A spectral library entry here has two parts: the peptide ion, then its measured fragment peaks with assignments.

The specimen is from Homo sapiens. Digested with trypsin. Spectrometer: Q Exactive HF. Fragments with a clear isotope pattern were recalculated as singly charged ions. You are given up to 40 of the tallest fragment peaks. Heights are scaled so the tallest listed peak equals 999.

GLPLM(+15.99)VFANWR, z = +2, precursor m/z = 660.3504
147.113 157
171.113 110 b2
173.128 78
175.120 328 y1
180.103 97
183.150 471
185.128 159
186.124 142
187.144 165
197.129 79
201.088 76
201.124 144
211.145 296
214.117 80
215.140 82
216.098 827
219.116 103
246.157 99
260.197 338
329.183 999
331.234 387
358.179 256 internal-PLM(+15.99)
400.220 284
401.222 320
444.315 122
445.322 143
475.244 82 y3
514.311 75
543.296 89 y9-64^2
546.278 170 y4
560.279 110
575.292 78 y9^2
693.349 598 y5
792.415 635 y6
848.429 77
875.452 757 y7-64
939.456 282 y7
988.537 327 y8-64
1085.587 138 y9-64
1107.565 148
Match confidence: confident, 99%

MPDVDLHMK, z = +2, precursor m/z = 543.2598
146.060 234
147.113 582 y1
174.055 560
175.119 452
183.150 661
185.093 313
195.076 464
202.050 499
211.144 710
212.103 729
213.087 999
230.115 412
240.098 403
251.152 418
269.107 327
278.153 447 y2
304.166 539
324.230 478
330.131 254
338.135 283
366.178 344
392.214 665
415.211 657 y3
427.182 423
488.248 394
505.301 608
528.298 443 y4
540.269 281
580.271 299
618.378 516
643.327 333 y5
649.329 317
677.329 562
688.365 506
689.369 956
710.428 234
742.391 318 y6
828.523 596
857.425 650 y7
954.470 340 y8
Match confidence: confident, 99%

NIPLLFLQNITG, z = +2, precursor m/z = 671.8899
155.118 126
159.076 65 y2-18
177.087 353 y2
183.113 158
183.149 201
200.139 999 a2
211.144 321
215.139 34
226.082 43
228.134 250 b2
233.165 50
242.150 92
243.109 104
261.159 81
263.139 59
311.172 42 internal-NIT-18
324.228 307 internal-IPL
325.188 80 b3
329.181 31 internal-NIT
339.166 35
356.193 167 internal-LQN
389.219 46 internal-FLQ
421.245 33 b4-17
438.270 63 b4
440.214 51
443.304 109
469.277 50 internal-LQNI
471.298 224 internal-PLLF
503.262 46 internal-FLQN
551.357 43 b5
556.383 48
568.309 32
571.327 37
584.381 142 internal-PLLFL
616.348 54
698.424 103 b6
712.437 160 internal-PLLFLQ
809.456 127
826.482 177
939.567 107 b8
Match confidence: confident, 98%

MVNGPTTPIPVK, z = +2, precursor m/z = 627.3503
147.113 321 y1
155.747 66
158.100 468
161.128 70
169.133 177 internal-PV-28
171.114 71 internal-PT-28
172.072 70 internal-NG
175.120 150
183.149 117
186.087 80
197.129 127 internal-PV
199.108 77 internal-PT
203.121 984 a2
214.119 80 internal-VN
215.139 92
231.117 242 b2
236.423 87
244.166 141
246.184 84 y2
256.132 76 internal-GPT
312.165 101
328.194 92
329.193 102
343.235 999 y3
343.679 80
549.292 69
550.268 83
553.370 223 y5
565.511 72
654.415 81 y6
704.715 113
786.375 112
909.543 118 y9
1023.579 108 y10
Match confidence: confident, 99%

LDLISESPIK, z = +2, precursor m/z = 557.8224
147.112 485 y1
157.134 118
165.190 96
173.129 216
175.119 304
183.113 317
183.149 243 internal-PI-28
185.092 371 internal-SP
199.180 274 internal-LI-28
200.139 198
201.123 565 a2
211.143 188 internal-PI
213.086 204
217.081 184 internal-SE
227.176 125 internal-LI
229.119 652 b2
242.147 110
260.196 289 y2
286.103 110 internal-SES-18
296.197 139
298.139 158
298.177 145 internal-SPI
304.112 121 internal-SES
305.058 111
316.152 181
334.138 100
342.203 128 b3
357.250 956 y3
359.191 111
426.273 108 y4-18
444.281 554 y4
573.320 120 y5
615.381 154
660.357 999 y6
704.555 129
773.443 393 y7
799.501 181
886.538 152 y8
914.521 182
1001.546 105 y9
Match confidence: confident, 99%

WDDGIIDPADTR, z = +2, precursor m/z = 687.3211
158.093 29 y1-17
159.092 291 immonium W
170.060 78
175.119 110 y1
201.123 218 internal-ID-28
202.086 29
215.138 70
221.092 37
229.118 97 internal-ID
243.134 29
246.156 39
276.166 532 y2
284.124 32 internal-DPA
285.087 108
288.082 43 internal-DDG
288.204 67
302.115 32 b2
350.134 51
375.236 41
382.104 40
400.113 51
457.136 75
542.229 82
559.284 999 y5
616.341 87
674.309 61 y6
676.329 43
715.374 107
731.370 82
787.394 173 y7
830.440 40
862.437 34
903.454 33
957.496 73 y9
959.485 52
1017.498 68
1046.512 161
1072.533 67 y10
1145.577 35
1187.559 46 y11
Match confidence: confident, 99%